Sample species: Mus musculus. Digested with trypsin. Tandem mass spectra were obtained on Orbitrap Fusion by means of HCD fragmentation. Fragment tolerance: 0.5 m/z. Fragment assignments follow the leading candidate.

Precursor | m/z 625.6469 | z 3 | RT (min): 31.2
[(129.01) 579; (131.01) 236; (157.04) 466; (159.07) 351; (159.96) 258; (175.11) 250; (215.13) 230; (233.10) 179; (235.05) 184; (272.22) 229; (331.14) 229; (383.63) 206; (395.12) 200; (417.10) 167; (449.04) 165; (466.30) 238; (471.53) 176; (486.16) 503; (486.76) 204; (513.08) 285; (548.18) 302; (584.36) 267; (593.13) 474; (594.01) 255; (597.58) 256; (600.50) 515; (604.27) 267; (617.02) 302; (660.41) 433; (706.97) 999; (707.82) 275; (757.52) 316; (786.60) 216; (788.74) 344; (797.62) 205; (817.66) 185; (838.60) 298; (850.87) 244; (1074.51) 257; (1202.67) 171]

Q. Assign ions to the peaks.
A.
706.97 y12++
157.04 y1-H2O+
757.52 y13++
617.02 y5+
1074.51 y9+
175.11 y1+
850.87 b15++
215.13 b2-H2O+
233.10 b2+
1202.67 y10+
417.10 y3+

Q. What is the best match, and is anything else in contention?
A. MTETPIQEEQASIKNR
Certainty: secure

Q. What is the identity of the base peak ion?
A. Identity of m/z 706.97: y12++ - the last 12 residues (PIQEEQASIKNR), charge 2+.